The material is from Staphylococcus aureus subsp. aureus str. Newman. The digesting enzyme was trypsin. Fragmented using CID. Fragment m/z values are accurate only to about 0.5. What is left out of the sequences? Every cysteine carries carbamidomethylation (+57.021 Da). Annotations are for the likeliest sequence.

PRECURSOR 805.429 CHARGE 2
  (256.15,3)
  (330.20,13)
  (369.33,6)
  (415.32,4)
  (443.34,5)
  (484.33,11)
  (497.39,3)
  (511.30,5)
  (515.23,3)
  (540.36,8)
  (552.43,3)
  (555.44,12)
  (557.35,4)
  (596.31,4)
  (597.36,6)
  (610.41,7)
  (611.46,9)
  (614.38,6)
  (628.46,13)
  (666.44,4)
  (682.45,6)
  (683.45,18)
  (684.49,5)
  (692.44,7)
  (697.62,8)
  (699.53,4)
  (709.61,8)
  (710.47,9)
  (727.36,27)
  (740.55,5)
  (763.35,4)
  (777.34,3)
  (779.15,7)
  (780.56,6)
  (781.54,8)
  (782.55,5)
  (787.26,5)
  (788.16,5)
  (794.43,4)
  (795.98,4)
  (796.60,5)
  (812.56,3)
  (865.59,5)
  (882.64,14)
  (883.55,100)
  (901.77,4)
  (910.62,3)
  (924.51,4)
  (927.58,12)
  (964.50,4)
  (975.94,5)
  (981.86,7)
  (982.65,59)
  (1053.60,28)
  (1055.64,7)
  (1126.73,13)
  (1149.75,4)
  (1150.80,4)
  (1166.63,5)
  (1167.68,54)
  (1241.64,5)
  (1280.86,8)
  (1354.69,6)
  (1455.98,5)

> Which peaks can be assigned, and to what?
{"256.15": "y2", "330.20": "b3", "369.33": "y3", "415.32": "a4", "443.34": "b4", "484.33": "y4", "540.36": "b5-17", "555.44": "y5", "557.35": "b5", "610.41": "b6-18", "611.46": "b6-17", "628.46": "b6", "666.44": "y6-17", "683.45": "y6", "684.49": "y6 13C", "697.62": "y13(2+)", "699.53": "a7", "709.61": "b7-18", "710.47": "b7-17", "727.36": "b7", "780.56": "b8-18", "781.54": "b8-17", "782.55": "b8-17 13C", "794.43": "y7-18", "796.60": "p-18(2+)", "812.56": "y7", "865.59": "y8-18", "883.55": "y8", "910.62": "b9-17", "927.58": "b9", "982.65": "y9", "1053.60": "y10", "1055.64": "b10", "1126.73": "b11", "1149.75": "y11-18", "1167.68": "y11", "1241.64": "b12", "1280.86": "y12", "1354.69": "b13"}

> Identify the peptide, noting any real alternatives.
TDLINAVAEQADLTK(+8.01)
Reliability: 99%

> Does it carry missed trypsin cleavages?
None present.

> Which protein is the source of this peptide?
DNA-binding protein HU (hup, Q99U17), residues 4 to 18.

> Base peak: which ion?
m/z 883.55 represents y8, namely the last 8 residues (AEQADLTK), charge 1+.

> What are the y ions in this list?
y2, y3, y4, y5, y6, y7, y8, y9, y10, y11, y12 and y13.